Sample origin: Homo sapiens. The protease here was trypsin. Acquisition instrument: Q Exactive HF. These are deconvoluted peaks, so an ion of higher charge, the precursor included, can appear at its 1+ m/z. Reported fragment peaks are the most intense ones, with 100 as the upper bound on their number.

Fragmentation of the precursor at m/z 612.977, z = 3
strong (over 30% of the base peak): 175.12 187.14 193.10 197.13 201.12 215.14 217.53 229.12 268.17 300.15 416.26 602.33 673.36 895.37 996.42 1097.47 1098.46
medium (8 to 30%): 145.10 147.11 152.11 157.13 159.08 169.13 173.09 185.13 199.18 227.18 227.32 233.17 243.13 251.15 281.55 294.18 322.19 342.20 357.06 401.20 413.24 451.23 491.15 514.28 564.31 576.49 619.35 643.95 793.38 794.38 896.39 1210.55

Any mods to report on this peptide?
Yes. Present: cysteinylation on C10.

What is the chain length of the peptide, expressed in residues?
16 residues.

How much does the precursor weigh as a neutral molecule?
1835.909 Da, i.e. (m/z − 1.00728) × 3.

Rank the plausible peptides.
LTAIDILTTC[Cysteinyl]AADIQR
Confidence in the match: 90%
Runners-up: nothing close

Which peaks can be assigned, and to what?
y1 at 175.12; y3 at 416.26; y5 at 602.33; y6 at 673.36; y7 at 895.37; y8 at 996.42; y9 at 1097.47; y10 at 1210.55; b2 at 215.14; b5 at 514.28; b2-H2O at 197.13; b3-H2O at 268.17; a2 at 187.14; int. TA-CO at 145.10; int. AI-CO at 157.13; int. TA at 173.09; int. AI at 185.13; int. ID-CO at 201.12; int. ID at 229.12; int. AID at 300.15; int. IDI at 342.20; int. TAID at 401.20; int. AIDI at 413.24